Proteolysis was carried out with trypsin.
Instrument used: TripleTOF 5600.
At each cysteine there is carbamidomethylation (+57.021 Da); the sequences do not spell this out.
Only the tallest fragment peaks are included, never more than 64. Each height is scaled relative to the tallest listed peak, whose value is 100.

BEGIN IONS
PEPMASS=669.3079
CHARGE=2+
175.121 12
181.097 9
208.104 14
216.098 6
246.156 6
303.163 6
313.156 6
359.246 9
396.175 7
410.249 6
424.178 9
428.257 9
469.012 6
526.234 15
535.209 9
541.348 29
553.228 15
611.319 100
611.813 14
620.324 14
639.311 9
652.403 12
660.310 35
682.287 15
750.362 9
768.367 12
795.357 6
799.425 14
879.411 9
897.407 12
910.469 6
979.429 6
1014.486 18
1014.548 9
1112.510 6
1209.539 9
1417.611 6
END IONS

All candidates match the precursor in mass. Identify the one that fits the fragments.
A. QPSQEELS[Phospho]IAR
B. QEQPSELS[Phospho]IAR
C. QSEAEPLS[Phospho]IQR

Pick A, QPSQEELS[Phospho]IAR. For the b and y ions, the match counts are 10 for A, 7 for B and 3 for C.

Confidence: 0.99
Annotation: 175.121 is y1; 208.104 is b2-18; 216.098 is internal-SQ; 246.156 is y2; 313.156 is b3; 359.246 is y3; 424.178 is b4-17; 428.257 is y4-98; 526.234 is y4; 541.348 is y5-98; 553.228 is b5-17; 620.324 is parent-98^2; 639.311 is y5; 660.310 is parent-18^2; 750.362 is y6-18; 768.367 is y6; 795.357 is b7-17; 799.425 is y7-98; 879.411 is y7-18; 897.407 is y7; 1112.510 is y9; 1209.539 is y10